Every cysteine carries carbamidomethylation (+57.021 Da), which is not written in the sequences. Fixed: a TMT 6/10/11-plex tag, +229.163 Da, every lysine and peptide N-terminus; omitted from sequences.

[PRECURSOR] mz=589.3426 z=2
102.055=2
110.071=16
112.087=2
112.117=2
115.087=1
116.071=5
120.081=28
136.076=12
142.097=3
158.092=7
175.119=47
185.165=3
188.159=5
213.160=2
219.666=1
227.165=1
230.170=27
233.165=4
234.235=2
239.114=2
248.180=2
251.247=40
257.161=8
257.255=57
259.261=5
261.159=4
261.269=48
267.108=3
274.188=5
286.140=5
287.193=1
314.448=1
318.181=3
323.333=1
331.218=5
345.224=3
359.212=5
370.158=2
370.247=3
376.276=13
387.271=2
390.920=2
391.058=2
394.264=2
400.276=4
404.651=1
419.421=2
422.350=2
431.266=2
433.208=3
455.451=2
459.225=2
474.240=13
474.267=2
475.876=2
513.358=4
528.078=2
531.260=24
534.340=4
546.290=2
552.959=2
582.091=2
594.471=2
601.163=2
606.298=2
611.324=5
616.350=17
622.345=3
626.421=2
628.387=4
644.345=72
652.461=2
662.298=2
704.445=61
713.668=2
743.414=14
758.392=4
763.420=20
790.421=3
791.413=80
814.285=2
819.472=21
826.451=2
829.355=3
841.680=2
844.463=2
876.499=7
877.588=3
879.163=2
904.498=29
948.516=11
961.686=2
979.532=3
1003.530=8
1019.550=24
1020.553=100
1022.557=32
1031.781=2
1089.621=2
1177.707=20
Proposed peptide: EDGLFLVR [secure]
Modifications: only the fixed ones
Formula: C51[13C]4H89N12[15N]O15
Calculated mass: 1176.6706 Da
Precursor mass error: +0.1 ppm
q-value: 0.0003
Protein match: Tyrosine-protein kinase (MGAL_10B051733, A0A8B6C3T8)
Protein's organism: Mytilus galloprovincialis
Observed mass: 1176.671 Da
Peak identities:
102.055	imm(E)
112.087	imm(R-NH3)
120.081	imm(F)
158.092	y1-NH3
175.119	y1
230.170	intact tag
257.161	y2-NH3
274.188	y2
286.140	int DGL
318.181	int GLF
331.218	a1
359.212	b1
370.247	y3-NH3
387.271	y3
431.266	int GLFL
433.208	int DGLF
474.240	b2
531.260	b3
534.340	y4
616.350	a4
644.345	b4
704.445	y6
763.420	a5
791.413	b5
819.472	y7
876.499	a6
904.498	b6

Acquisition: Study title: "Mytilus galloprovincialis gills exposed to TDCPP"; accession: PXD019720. Taxon: Mytilus galloprovincialis. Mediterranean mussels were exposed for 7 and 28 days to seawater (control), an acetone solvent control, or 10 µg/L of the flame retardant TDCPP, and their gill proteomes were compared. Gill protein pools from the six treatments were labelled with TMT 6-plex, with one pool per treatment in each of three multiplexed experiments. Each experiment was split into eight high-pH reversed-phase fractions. Experimental condition: run type: fraction series; material: gills; mixed conditions: control, solvent control (acetone) and TDCPP 10 µg/L at 7 and 28 days; extract: high pH reversed-phase peptide fraction; fraction: fraction 4. Cleavage enzyme: trypsin. Instrument = LTQ Orbitrap Elite.